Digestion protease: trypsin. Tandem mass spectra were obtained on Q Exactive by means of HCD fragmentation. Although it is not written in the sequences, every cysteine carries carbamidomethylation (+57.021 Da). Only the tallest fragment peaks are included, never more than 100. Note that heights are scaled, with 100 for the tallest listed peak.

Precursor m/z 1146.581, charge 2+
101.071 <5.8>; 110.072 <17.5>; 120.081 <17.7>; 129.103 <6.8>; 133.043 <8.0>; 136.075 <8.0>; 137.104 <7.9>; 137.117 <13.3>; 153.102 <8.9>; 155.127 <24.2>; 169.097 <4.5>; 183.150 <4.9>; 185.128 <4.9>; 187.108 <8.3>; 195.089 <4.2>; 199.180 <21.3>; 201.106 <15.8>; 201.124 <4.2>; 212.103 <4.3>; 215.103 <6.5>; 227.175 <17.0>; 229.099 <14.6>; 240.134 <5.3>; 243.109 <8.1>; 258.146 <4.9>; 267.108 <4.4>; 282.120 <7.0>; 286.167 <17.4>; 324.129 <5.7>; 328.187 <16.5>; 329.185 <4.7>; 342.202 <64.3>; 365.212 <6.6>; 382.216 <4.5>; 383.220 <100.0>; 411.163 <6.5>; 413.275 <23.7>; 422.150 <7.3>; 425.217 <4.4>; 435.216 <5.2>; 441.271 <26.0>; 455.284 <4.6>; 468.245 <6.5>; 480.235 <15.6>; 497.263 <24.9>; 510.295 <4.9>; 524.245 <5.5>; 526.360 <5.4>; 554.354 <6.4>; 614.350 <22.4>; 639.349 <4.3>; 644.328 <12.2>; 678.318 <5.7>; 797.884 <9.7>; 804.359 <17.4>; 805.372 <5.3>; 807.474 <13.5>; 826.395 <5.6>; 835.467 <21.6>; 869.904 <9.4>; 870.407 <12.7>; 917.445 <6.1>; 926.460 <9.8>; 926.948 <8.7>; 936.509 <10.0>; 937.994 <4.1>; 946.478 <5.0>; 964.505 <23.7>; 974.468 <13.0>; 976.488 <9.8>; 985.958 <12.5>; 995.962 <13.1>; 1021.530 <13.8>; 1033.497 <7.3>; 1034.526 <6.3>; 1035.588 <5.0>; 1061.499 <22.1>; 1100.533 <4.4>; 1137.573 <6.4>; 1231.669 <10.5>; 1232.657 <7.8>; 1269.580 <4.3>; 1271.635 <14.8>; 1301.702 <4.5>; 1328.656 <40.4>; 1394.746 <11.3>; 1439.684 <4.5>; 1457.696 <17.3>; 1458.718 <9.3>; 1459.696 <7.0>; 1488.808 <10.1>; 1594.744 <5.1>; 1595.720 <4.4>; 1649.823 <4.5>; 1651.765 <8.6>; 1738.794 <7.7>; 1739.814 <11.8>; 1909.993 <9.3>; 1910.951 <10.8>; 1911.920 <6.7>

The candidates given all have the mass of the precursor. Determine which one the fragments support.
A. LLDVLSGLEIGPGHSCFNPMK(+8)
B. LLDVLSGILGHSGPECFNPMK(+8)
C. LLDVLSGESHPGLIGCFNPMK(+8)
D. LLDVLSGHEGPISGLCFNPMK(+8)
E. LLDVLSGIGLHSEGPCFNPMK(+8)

D, peptide LLDVLSGHEGPISGLCFNPMK(+8).

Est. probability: 0.99
Explained peaks: {"imm. H": 110.072, "imm. F": 120.081, "imm. C(cam)": 133.043, "y1-H2O": 137.117, "y1": 155.127, "internal-DV-CO": 187.108, "internal-GH": 195.089, "a2": 199.180, "internal-PM-CO": 201.106, "internal-LS": 201.124, "internal-NP": 212.103, "internal-DV": 215.103, "b2": 227.175, "internal-PM": 229.099, "internal-LSG-H2O": 240.134, "internal-LSG": 258.146, "internal-HE": 267.108, "internal-SGH": 282.120, "y2": 286.167, "internal-GHE": 324.129, "internal-LDV": 328.187, "b3": 342.202, "y3-H2O": 365.212, "y3": 383.220, "internal-SGHE": 411.163, "a4": 413.275, "internal-CFN": 422.150, "b4": 441.271, "y4-NH3": 480.235, "y4": 497.263, "a5": 526.360, "b5": 554.354, "y5": 644.328, "y14 2+": 797.884, "y6": 804.359, "a8": 807.474, "y15 2+": 826.395, "b8": 835.467, "y16 2+": 869.904, "y16 2+ M+1": 870.407, "y7": 917.445, "y17 2+": 926.460, "a9": 936.509, "b18-H2O 2+": 946.478, "b9": 964.505, "y8": 974.468, "b10": 1021.530, "y19 2+": 1033.497, "y9": 1061.499, "precursor-H2O 2+": 1137.573, "b12": 1231.669, "y11": 1271.635, "y12": 1328.656, "y13-H2O": 1439.684, "y13": 1457.696, "b15": 1488.808, "y14": 1594.744, "y15": 1651.765, "y16": 1738.794}